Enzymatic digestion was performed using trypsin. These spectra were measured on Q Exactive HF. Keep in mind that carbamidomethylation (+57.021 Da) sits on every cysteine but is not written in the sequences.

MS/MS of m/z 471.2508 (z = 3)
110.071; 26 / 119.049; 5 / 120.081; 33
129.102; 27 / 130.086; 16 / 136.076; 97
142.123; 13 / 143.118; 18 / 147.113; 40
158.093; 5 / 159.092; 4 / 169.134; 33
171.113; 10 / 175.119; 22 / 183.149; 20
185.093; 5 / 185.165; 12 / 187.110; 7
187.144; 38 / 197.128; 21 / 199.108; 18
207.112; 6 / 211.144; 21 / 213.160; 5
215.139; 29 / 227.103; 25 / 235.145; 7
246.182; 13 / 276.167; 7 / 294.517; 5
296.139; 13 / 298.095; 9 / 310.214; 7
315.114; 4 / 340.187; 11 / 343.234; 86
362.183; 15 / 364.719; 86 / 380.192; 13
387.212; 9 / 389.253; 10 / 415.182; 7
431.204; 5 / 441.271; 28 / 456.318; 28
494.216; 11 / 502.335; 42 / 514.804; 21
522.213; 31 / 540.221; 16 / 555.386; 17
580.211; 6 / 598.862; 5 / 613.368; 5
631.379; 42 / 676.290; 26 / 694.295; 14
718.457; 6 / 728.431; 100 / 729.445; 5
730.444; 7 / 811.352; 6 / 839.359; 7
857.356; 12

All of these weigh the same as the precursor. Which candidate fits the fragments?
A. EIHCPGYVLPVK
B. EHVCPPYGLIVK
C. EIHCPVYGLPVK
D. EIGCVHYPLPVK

Result: A, EIHCPGYVLPVK. Matching b and y ions: 10 for A, 2 for B, 6 for C and 4 for D.

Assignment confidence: high
Ions assigned:
110.071 → imm H
129.102 → y1-H2O
130.086 → y1-NH3
136.076 → imm Y
147.113 → y1
215.139 → a2
246.182 → y2
310.214 → VLP internal
315.114 → CPG internal
343.234 → y3
362.183 → b3-H2O
380.192 → b3
456.318 → y4
522.213 → b4-H2O
540.221 → b4
555.386 → y5
676.290 → b6-H2O
694.295 → b6
718.457 → y6
839.359 → b7-H2O
857.356 → b7